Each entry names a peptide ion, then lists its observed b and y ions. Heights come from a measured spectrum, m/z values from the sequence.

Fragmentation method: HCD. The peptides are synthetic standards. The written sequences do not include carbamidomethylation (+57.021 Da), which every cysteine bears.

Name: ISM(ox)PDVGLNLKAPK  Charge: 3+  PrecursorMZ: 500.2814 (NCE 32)
147.1128	9	y1
201.1234	11	b2
244.1656	38	y2
315.2027	18	y3
335.7159	2	y6^2
348.1588	3	b3
392.2580	2	y7^2
420.7687	6	y8^2
443.2976	10	y4
470.3029	16	y9^2
527.8164	6	y10^2
556.3817	8	y5
560.2385	2	b5
576.3428	100	y11^2
649.8605	8	y12^2
670.4246	14	y6
693.3765	10	y13^2
716.3284	2	b7
783.5087	7	y7
840.5302	31	y8
939.5986	17	y9
1054.6255	10	y10
1151.6783	24	y11

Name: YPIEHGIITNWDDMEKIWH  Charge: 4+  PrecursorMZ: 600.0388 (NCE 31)
156.0768	100	y1
261.1234	11	b2
292.1712	4	y4^2
320.6581	9	b5^2
342.1561	39	y2
349.1689	15	b6^2
356.6925	1	y5^2
374.2074	1	b3
405.7109	13	b7^2
422.2127	12	y6^2
455.2401	15	y3
462.2529	5	b8^2
479.7262	18	y7^2
492.2188	2	y11^3
503.2500	3	b4
512.7767	2	b9^2
529.9135	2	y12^3
537.2397	12	y8^2
569.7982	3	b10^2
583.3351	15	y4
630.2793	25	y9^2
632.3017	11	y15^3
640.3090	4	b5
675.3159	5	y16^3
687.3008	20	y10^2
697.3304	19	b6
712.3777	14	y5
713.0106	13	y17^3
737.8246	39	y11^2
745.3615	48	y18^3
777.8648	4	b13^2
794.3666	15	y12^2
810.4145	20	b7
843.4182	9	y6
850.9087	2	y13^2
879.4194	6	y14^2
923.4985	6	b8
947.9489	6	y15^2
958.4451	12	y7
1012.4702	3	y16^2
1024.5463	1	b9
1073.4720	16	y8
1138.5891	2	b10
1259.5514	5	y9
1373.5942	2	y10

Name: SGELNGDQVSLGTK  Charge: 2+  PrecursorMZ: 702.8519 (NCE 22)
145.0608	7	b2
147.1128	9	y1
248.1605	6	y2
274.1034	63	b3
305.1819	38	y3
387.1874	36	b4
418.2660	15	y4
501.2303	27	b5
505.2980	51	y5
509.7618	3	y10^2
558.2518	3	b6
566.3038	38	y11^2
604.3665	18	y6
630.8251	11	y12^2
659.3359	5	y13^2
673.2787	7	b7
732.4250	16	y7
801.3373	5	b8
847.4520	19	y8
900.4058	19	b9
904.4734	82	y9
987.4378	5	b10
1018.5164	100	y10
1100.5219	8	b11
1131.6005	24	y11
1157.5433	3	b12
1258.5909	5	b13

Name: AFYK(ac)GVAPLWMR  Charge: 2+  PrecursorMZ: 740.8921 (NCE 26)
175.1190	4	y1
219.1128	11	b2
306.1594	6	y2
382.1761	6	b3
492.2387	6	y3
550.3077	12	y9^2
552.2817	11	b4
605.3228	2	y4
609.3031	7	b5
631.8394	26	y10^2
702.3755	44	y5
708.3715	9	b6
773.4127	47	y6
779.4086	7	b7
872.4811	14	y7
929.5026	100	y8
1099.6082	25	y9
1262.6714	10	y10

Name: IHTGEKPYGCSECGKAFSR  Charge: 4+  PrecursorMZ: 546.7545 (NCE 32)
175.1190	23	y1
251.1503	75	b2
262.1510	6	y2
304.6794	2	y5^2
333.1901	4	y6^2
352.1979	7	b3
382.2085	2	b7^2
409.2194	23	y3
413.2054	22	y7^2
477.7267	3	y8^2
480.2565	57	y4
506.8870	31	y13^3
507.2150	23	b13^3
521.2427	11	y9^2
538.2620	12	b5
549.5853	13	y14^3
601.2581	9	y10^2
608.3515	5	y5
611.6067	18	y16^3
615.7822	2	b11^2
629.7688	53	y11^2
645.2892	100	y17^3
665.3729	22	y6
666.3569	8	b6
670.6330	2	b18^3
680.3035	5	b12^2
690.9755	7	y18^3
711.3005	35	y12^2
759.8268	85	y13^2
760.3188	58	b13^2
823.8743	4	y14^2
825.4036	17	y7
888.3956	2	y15^2
916.9064	3	y16^2
954.4462	6	y8
1041.4781	8	y9
1258.5303	5	y11

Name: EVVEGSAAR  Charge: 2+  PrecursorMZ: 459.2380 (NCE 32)
175.1190	26	y1
229.1183	45	b2
246.1561	7	y2
317.1932	8	y3
328.1867	3	b3
404.2252	11	y4
461.2467	97	y5
590.2892	100	y6
689.3577	88	y7